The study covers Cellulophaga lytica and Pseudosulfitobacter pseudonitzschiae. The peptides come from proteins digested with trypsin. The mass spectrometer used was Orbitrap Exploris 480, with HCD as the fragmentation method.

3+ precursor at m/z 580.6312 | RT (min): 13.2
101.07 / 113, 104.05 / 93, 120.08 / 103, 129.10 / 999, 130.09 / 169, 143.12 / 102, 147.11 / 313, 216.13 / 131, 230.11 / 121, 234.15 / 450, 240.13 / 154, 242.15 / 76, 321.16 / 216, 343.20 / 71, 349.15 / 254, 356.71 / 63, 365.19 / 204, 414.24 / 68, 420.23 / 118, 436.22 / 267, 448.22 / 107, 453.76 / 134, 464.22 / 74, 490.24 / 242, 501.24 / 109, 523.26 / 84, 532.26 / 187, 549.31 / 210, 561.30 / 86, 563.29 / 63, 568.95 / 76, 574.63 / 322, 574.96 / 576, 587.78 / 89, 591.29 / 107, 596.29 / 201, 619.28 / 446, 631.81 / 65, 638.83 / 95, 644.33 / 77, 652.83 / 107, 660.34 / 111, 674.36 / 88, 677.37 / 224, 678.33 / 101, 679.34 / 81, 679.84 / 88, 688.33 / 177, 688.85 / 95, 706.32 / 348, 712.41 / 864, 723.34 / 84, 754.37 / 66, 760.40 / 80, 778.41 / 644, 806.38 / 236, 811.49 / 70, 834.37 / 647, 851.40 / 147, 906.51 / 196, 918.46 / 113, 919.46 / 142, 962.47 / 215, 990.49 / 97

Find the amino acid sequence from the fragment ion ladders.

Precursor m/z 580.6312, charge 3+, neutral mass 1738.872 Da.

Beginning at water plus a proton (19.018), read the y ions from the C-terminus:
y1 147.11: +128.09 = K
y2 234.15: +87.04 = S
y3 365.19: +131.04 = M
y4 436.22: +71.03 = A
y5 549.31: +113.09 = L/I
y6 677.37: +128.06 = Q
y7 778.41: +101.04 = T
y8 906.51: +128.10 = K
The gap from the last y ion to the whole peptide (MH+) is 833.37, which corresponds to residues not identified by this step

We read the b series from the N-terminus, starting from a proton (1.007):
b(n) 490.24: +489.23 = residues not identified by this step
b(n) 619.28: +129.04 = E
b(n) 706.32: +87.04 = S
b(n) 834.37: +128.05 = Q
b(n) 962.47: +128.10 = K

These steps get as far as (489.23 Da)ESQKTQLAMSK, leaving the gaps open. Any L could be I.

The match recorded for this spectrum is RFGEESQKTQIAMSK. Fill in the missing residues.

489.23 = RFGE (calculated 489.234)
Calculated mass 1738.867 Da; observed 1738.872 Da.

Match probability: 99%
Fragment matches:
147.11  y1
234.15  y2
365.19  y3
436.22  y4
549.31  y5
677.37  y6
778.41  y7
906.51  y8
453.76  y8++
561.30  y10++
490.24  b4
619.28  b5
706.32  b6
834.37  b7
962.47  b8
532.26  b9++
596.29  b10++
652.83  b11++
129.10  y1-H2O
130.09  y1-NH3
216.13  y2-H2O
660.34  y6-NH3
760.40  y7-H2O
523.26  b9-H2O++
587.78  b10-NH3++
644.33  b11-NH3++
679.34  b12-H2O++
679.84  b12-NH3++
591.29  a5
806.38  a7
574.63  prec-H2O+++
574.96  prec-NH3+++
230.11  internal-TQ
242.15  internal-QI
343.20  internal-TQI
414.24  internal-TQIA
101.07  imm. Q
104.05  imm. M
120.08  imm. F